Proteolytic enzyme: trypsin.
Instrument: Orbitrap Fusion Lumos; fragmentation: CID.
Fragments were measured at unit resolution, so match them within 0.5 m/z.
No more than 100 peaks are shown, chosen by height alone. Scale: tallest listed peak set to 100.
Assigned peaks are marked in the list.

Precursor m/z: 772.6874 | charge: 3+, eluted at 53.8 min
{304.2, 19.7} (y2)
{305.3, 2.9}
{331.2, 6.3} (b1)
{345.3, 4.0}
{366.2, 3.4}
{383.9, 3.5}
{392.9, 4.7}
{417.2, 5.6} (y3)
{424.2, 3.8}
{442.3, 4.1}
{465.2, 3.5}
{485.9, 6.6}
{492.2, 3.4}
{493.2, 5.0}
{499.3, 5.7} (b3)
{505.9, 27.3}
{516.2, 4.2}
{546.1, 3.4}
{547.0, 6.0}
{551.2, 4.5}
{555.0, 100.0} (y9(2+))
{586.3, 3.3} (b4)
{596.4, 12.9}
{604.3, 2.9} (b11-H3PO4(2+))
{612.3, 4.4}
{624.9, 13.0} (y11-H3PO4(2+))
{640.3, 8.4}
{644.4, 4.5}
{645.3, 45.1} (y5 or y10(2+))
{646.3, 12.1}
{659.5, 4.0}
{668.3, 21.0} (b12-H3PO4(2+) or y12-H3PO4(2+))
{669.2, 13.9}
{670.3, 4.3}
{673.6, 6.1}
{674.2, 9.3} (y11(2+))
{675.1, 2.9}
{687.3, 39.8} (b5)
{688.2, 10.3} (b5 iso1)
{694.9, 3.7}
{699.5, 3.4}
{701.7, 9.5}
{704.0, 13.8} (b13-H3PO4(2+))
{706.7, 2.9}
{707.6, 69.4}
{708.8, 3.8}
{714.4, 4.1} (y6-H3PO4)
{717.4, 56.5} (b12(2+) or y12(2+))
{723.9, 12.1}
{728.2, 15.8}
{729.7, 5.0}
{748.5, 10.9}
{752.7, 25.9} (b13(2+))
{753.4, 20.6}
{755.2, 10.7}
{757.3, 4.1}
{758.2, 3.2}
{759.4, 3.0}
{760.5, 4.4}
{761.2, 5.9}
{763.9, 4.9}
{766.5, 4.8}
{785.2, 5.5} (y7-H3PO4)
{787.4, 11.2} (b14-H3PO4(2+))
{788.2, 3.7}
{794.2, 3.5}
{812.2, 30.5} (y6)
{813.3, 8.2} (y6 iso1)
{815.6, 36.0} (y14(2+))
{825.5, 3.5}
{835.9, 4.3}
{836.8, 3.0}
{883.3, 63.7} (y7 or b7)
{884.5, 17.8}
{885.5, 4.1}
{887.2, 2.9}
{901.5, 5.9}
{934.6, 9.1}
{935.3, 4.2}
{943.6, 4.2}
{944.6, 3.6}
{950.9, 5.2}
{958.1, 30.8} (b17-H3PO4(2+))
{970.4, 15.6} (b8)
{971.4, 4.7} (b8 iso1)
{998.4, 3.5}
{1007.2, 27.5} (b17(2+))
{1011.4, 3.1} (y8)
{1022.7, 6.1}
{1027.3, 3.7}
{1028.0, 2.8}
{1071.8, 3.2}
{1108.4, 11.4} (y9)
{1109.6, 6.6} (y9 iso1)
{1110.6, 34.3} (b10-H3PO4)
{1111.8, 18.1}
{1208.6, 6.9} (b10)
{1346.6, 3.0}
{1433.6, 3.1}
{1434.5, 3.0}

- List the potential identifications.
  [TMT6plex]-TPASTPVSGT[Phospho]PQAS[Phospho]PMIER [near certain, 99%]